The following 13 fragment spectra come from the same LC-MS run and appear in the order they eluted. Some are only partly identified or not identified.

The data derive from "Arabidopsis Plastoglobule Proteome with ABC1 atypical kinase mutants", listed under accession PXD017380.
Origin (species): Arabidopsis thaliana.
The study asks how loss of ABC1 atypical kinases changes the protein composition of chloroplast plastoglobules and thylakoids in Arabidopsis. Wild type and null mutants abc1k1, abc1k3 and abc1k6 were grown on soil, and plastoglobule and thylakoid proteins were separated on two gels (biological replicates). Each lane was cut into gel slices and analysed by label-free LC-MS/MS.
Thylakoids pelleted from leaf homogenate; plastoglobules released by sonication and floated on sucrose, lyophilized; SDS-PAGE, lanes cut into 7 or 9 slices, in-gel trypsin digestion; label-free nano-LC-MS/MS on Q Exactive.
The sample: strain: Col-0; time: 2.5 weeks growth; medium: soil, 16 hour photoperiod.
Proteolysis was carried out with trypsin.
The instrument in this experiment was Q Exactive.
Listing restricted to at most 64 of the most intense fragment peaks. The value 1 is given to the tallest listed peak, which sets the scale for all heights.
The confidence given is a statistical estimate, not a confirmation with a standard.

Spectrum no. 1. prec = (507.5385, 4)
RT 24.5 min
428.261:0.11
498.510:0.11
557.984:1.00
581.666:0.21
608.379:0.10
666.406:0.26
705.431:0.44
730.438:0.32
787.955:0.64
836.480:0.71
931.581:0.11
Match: AAAAAPDGATATKPKPPPIGPK (0.90)
Precursor mass error: +1.9 ppm | Neutral mass: 2026.125 Da
Ions assigned:
ion	m/z
y17³⁺	557.984
y18³⁺	581.666
y6	608.379
y13²⁺	666.406
y7	705.431
y15²⁺	730.438
y16²⁺	787.955
y17²⁺	836.480

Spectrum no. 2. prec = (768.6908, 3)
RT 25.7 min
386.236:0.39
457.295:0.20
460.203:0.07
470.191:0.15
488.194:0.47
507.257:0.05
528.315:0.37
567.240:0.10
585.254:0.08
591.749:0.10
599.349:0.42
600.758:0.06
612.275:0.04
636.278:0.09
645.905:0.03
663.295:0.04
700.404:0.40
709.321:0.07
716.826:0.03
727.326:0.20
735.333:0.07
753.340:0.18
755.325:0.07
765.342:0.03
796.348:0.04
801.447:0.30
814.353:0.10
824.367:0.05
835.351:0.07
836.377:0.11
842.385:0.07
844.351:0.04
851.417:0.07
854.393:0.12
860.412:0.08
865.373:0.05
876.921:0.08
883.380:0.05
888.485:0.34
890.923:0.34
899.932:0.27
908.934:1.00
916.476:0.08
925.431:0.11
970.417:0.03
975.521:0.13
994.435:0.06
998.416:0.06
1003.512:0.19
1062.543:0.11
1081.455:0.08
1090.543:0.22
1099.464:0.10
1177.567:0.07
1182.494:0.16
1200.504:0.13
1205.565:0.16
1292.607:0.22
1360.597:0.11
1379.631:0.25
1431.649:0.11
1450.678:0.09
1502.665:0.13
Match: AAEDTPPATASSDSS[Formyl]STTAAAAPAK (0.40); else AAEDTPPATASSDSSS[Formyl]TTAAAAPAK (0.20); else AAEDTPPATASSDS[Formyl]SSTTAAAAPAK (0.20); else none of these (0.20)
Localization is not certain.
Neutral mass: 2303.051 Da
Ions assigned (first sequence):
ion	m/z
y4	386.236
a5	460.203
b5-H2O	470.191
b5	488.194
y6	528.315
b6-H2O	567.240
b6	585.254
y7	599.349
y8	700.404
y16-H2O²⁺	716.826
b8-H2O	735.333
b8	753.340
y9	801.447
b9-H2O	836.377
b9	854.393
y19²⁺	860.412
y10	888.485
y20-H2O²⁺	899.932
y20²⁺	908.934
b10	925.431
b11-H2O	994.435
y11	1003.512
y12	1090.543
y13	1205.565
y14	1292.607
y15	1379.631
y16	1450.678

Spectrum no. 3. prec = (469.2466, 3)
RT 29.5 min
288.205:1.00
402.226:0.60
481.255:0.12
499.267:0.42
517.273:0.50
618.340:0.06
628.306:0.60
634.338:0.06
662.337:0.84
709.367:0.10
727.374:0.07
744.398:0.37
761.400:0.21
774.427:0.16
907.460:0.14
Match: KAW[Oxidation]PYVQNDLR (0.55); else KAWP[Oxidation]YVQNDLR (0.15); else none of these (0.30)
Localization is not certain.
Neutral mass: 1404.718 Da
Ions assigned (first sequence):
ion	m/z
y2	288.205
b4-H2O	481.255
b4	499.267
y4	517.273
y5-NH3	628.306
a5	634.338
b5	662.337
y6-NH3	727.374
y6	744.398
b6	761.400
y7	907.460

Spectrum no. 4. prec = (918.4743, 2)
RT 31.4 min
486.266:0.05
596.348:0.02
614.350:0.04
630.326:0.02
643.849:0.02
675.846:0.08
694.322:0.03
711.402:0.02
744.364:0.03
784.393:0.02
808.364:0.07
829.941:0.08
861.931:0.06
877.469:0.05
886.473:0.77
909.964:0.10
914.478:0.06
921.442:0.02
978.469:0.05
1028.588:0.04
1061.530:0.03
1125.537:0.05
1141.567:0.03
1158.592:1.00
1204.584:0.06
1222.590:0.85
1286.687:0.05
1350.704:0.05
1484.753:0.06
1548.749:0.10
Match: IK[Formyl]TDKPFGINGSM[Oxidation]DLR (0.35); else IKT[Formyl]DKPFGINGSM[Oxidation]DLR (0.30); else [Formyl]-IKTDKPFGINGSM[Oxidation]DLR (0.20); else none of these (0.15)
Localization is not certain.
Neutral mass: 1834.934 Da
Ions assigned (first sequence):
ion	m/z
y4-CH4SO	486.266
b5-H2O	596.348
b5	614.350
y6-CH4SO	630.326
b12²⁺	643.849
y12²⁺	675.846
y6	694.322
b6	711.402
y7-CH4SO	744.364
y7	808.364
y15²⁺	861.931
parent-CH4SO²⁺	886.473
parent-NH3²⁺	909.964
y9-CH4SO	914.478
y8	921.442
y9	978.469
b9	1028.588
y10	1125.537
y11-CH4SO	1158.592
y11-H2O	1204.584
y11	1222.590
b12	1286.687
y12	1350.704
b14	1548.749

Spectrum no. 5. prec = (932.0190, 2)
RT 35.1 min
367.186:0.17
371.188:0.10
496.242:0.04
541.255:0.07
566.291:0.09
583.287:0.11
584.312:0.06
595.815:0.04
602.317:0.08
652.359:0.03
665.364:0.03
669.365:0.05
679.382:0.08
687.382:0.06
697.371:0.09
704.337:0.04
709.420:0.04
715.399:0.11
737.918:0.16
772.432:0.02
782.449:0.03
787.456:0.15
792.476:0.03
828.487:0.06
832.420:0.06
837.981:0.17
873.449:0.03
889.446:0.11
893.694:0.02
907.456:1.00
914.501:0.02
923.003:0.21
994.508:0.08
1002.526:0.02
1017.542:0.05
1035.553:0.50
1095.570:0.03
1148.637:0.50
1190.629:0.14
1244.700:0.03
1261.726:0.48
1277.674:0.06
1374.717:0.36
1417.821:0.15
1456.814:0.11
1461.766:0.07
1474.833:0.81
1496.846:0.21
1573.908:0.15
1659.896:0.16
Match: STTVGK[Formyl]LLKPLNSEYGK (0.90)
Precursor mass error: +4.6 ppm | Neutral mass: 1862.023 Da
Ions assigned:
ion	m/z
b4-H2O	371.188
y4	496.242
b6-H2O	584.312
b6	602.317
y12²⁺	709.420
b7	715.399
y13²⁺	737.918
y14²⁺	787.456
b8	828.487
y15²⁺	837.981
y8-H2O	889.446
y8	907.456
parent-H2O²⁺	923.003
y9-H2O	1017.542
y9	1035.553
y10	1148.637
y11-NH3	1244.700
y11	1261.726
y12	1417.821
y13-H2O	1456.814
y13	1474.833
b14	1496.846
y14	1573.908
b15	1659.896

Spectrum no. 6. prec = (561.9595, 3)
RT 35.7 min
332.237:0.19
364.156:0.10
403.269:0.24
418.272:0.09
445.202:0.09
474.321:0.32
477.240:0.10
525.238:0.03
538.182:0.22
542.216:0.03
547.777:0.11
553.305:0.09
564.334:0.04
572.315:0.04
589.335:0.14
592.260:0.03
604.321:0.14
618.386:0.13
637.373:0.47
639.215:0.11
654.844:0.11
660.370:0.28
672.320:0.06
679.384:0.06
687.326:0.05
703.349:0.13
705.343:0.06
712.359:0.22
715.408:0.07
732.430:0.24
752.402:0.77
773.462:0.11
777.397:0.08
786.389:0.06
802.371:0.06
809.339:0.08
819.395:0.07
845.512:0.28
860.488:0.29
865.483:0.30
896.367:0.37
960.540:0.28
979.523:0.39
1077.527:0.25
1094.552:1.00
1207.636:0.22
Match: LFDTIDNLDYAAK[Carbamidomethyl]K (0.70); else LFDTIDNLDYAAKK[Carbamidomethyl] (0.05); else none of these (0.25)
Localization is not certain.
Neutral mass: 1682.857 Da
Ions assigned (first sequence):
ion	m/z
y3	403.269
b4	477.240
y9²⁺	547.777
b5-H2O	572.315
y10²⁺	604.321
y5	637.373
y11²⁺	654.844
b6-H2O	687.326
y12-H2O²⁺	703.349
b6	705.343
y12²⁺	712.359
y6	752.402
b7-NH3	802.371
b7	819.395
y7	865.483
y8	979.523
y9-NH3	1077.527
y9	1094.552
y10	1207.636

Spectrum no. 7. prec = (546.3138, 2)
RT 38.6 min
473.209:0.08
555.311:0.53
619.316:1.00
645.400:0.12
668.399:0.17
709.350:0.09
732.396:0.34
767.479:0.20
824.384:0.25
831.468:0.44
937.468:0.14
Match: FLVIPDM[Oxidation]LK (0.35); else none of these (0.65)
Neutral mass: 1090.613 Da
Ions assigned:
ion	m/z
int IPDM[Oxidation]	473.209
y5-CH4SO	555.311
y5	619.316
y6-CH4SO	668.399
y6	732.396
y7	831.468

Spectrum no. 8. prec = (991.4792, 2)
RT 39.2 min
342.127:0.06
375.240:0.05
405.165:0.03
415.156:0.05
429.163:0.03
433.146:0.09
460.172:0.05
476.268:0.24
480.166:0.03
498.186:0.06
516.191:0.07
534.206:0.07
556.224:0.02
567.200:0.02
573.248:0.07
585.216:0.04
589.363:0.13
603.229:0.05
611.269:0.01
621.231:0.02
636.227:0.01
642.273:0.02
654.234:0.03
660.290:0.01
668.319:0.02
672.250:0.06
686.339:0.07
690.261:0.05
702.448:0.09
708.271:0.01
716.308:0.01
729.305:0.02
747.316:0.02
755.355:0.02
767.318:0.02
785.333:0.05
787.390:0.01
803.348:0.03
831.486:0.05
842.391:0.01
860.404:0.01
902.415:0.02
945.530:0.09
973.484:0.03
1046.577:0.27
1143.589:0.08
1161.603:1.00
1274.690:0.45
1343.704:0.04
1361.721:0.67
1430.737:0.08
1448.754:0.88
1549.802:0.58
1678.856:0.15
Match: SSEETSSIDTNELITDLK (0.99)
Precursor mass error: +3.2 ppm | Neutral mass: 1980.944 Da
Ions assigned:
ion	m/z
int ETSS	405.165
int DTNE	460.172
b5-H2O	516.191
b5	534.206
y5	589.363
b6-H2O	603.229
b7-H2O	690.261
y6	702.448
b7	708.271
b8-H2O	803.348
y7	831.486
y8	945.530
y9	1046.577
y10-H2O	1143.589
y10	1161.603
y11	1274.690
y12-H2O	1343.704
y12	1361.721
y13-H2O	1430.737
y13	1448.754
y14	1549.802
y15	1678.856

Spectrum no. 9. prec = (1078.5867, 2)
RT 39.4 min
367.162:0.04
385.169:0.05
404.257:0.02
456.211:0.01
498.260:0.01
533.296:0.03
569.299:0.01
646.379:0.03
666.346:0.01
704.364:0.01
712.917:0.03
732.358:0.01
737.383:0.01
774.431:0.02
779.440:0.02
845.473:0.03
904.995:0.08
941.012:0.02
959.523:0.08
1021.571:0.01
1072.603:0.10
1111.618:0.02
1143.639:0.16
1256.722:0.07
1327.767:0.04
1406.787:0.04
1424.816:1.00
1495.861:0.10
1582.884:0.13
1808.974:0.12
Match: LYAPESAPALALNAQIEK[Formyl]TK (0.70); else LYAPESAPALALNAQIEKT[Formyl]K (0.20)
Localization is not certain.
Neutral mass: 2155.159 Da
Ions assigned (first sequence):
ion	m/z
y3	404.257
y4	533.296
y5	646.379
a7	704.364
y13²⁺	712.917
b7	732.358
y6	774.431
y7	845.473
y17²⁺	904.995
y8	959.523
y9	1072.603
y10	1143.639
y11	1256.722
y12	1327.767
y13-H2O	1406.787
y13	1424.816
y14	1495.861
y15	1582.884
y17	1808.974

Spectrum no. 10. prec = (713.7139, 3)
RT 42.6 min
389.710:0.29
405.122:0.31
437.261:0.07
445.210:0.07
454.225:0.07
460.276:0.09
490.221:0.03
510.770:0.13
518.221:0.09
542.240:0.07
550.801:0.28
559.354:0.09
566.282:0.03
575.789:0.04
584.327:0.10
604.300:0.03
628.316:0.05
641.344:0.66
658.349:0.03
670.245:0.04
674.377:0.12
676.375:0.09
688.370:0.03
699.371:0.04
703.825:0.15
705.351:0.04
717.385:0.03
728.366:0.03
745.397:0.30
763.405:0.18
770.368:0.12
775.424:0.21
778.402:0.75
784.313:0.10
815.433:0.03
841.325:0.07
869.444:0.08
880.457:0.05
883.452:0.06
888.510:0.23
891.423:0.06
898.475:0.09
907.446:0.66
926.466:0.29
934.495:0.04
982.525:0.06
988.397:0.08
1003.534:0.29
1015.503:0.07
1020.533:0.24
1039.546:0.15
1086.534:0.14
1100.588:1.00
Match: K[Carbamidomethyl]FETLSYLPDLTDVELAK (0.40); else [Carbamidomethyl]-KFETLSYLPDLTDVELAK (0.25); else KFE[Carbamidomethyl]TLSYLPDLTDVELAK (0.10); else none of these (0.25)
Localization is not certain.
Neutral mass: 2138.120 Da
Ions assigned (first sequence):
ion	m/z
b3-NH3	445.210
y4	460.276
y10²⁺	550.801
y5	559.354
b5-H2O	658.349
y6	674.377
b5	676.375
b6-H2O	745.397
b6	763.405
y7	775.424
y8	888.510
a7	898.475
b7	926.466
y9	1003.534
b8	1039.546
y10	1100.588

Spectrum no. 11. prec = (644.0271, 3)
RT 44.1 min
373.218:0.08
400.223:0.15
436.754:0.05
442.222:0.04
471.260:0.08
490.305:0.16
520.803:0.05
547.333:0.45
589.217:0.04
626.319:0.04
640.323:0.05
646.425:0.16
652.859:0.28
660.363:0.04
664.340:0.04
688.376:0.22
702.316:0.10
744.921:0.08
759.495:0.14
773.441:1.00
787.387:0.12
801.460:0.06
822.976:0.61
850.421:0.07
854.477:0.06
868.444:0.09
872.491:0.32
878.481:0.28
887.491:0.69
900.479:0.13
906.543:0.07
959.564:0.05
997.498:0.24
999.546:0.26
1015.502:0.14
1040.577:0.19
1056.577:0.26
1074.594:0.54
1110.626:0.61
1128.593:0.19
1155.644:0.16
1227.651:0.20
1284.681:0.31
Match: GVEVGLAH[Carbamidomethyl]GFFLVGPFVK (0.75); else none of these (0.25)
Neutral mass: 1929.059 Da
Ions assigned:
ion	m/z
b5	442.222
y4	490.305
y5	547.333
y11²⁺	652.859
y12²⁺	688.376
y13²⁺	744.921
y14²⁺	773.441
y15²⁺	822.976
y16-H2O²⁺	878.481
y16²⁺	887.491
y8	906.543
y10	1110.626
b12	1284.681

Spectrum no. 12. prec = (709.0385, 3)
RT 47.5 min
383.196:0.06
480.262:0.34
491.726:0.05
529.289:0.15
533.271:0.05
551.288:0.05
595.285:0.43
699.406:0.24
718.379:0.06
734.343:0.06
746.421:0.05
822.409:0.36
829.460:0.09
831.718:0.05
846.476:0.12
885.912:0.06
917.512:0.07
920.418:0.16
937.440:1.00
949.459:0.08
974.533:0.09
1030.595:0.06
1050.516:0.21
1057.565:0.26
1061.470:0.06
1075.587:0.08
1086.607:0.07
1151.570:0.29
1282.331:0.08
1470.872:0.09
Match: DLTAK[Carbamidomethyl]LFQTIDNLDYAAR (0.35); else none of these (0.65)
Neutral mass: 2124.094 Da
Ions assigned:
ion	m/z
b4-H2O	383.196
y4	480.262
b9-H2O²⁺	529.289
y5	595.285
b6	699.406
y7	822.409
b7-NH3	829.460
b7	846.476
y8-NH3	920.418
y8	937.440
b8	974.533
y9	1050.516
b9-H2O	1057.565
b9	1075.587
y10	1151.570

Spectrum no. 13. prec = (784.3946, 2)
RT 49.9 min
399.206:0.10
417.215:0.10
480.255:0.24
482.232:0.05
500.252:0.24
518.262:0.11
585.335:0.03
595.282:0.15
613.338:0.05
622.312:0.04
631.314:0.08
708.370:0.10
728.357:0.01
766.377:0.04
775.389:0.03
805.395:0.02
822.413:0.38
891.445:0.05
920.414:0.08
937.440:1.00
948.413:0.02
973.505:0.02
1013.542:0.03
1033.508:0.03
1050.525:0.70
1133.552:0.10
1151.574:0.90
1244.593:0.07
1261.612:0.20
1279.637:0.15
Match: [Formyl]-LFQTIDNLDYAAR (0.80); else none of these (0.20)
Neutral mass: 1566.775 Da
Ions assigned:
ion	m/z
b3-H2O	399.206
b3	417.215
y4	480.255
b4-H2O	500.252
b4	518.262
y5	595.282
b5-H2O	613.338
y11-H2O²⁺	631.314
y6	708.370
b6-H2O	728.357
parent-H2O²⁺	775.389
y7	822.413
y8-NH3	920.414
y8	937.440
b8	973.505
y9-NH3	1033.508
y9	1050.525
y10-H2O	1133.552
y10	1151.574
y11-H2O	1261.612
y11	1279.637